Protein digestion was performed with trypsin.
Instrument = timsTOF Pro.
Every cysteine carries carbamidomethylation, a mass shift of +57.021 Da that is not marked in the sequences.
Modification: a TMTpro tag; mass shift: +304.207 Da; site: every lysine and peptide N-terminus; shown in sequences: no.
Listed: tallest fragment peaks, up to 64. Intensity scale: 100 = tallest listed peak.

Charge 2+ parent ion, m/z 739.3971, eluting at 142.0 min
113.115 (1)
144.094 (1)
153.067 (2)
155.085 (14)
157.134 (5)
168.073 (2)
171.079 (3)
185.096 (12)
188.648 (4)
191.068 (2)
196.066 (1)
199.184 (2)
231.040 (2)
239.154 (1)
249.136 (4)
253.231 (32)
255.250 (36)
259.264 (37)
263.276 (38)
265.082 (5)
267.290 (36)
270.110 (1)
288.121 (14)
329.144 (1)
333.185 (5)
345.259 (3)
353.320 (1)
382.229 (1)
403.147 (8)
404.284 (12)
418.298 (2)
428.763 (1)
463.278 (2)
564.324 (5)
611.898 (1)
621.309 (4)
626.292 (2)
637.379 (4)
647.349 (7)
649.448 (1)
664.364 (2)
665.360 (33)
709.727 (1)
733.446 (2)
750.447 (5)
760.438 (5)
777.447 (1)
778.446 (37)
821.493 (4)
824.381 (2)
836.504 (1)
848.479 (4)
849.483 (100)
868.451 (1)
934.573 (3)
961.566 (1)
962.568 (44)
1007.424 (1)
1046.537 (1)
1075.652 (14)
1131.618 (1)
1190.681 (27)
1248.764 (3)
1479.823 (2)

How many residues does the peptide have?
11 residues.

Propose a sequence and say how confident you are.
VCTLAIIDPGD - 99%

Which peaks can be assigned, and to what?
m/z 191.068: y2
m/z 270.110: y3-H2O
m/z 288.121: y3
m/z 403.147: y4
m/z 404.284: b1
m/z 647.349: b3-H2O
m/z 665.360: b3
m/z 750.447: a4
m/z 760.438: b4-H2O
m/z 778.446: b4
m/z 821.493: a5
m/z 849.483: b5
m/z 934.573: a6
m/z 962.568: b6
m/z 1075.652: b7
m/z 1190.681: b8

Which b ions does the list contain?
b1, b3, b4, b5, b6, b7 and b8.

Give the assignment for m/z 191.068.
m/z 191.068 corresponds to y2, i.e. the last 2 residues (GD), charge 1+.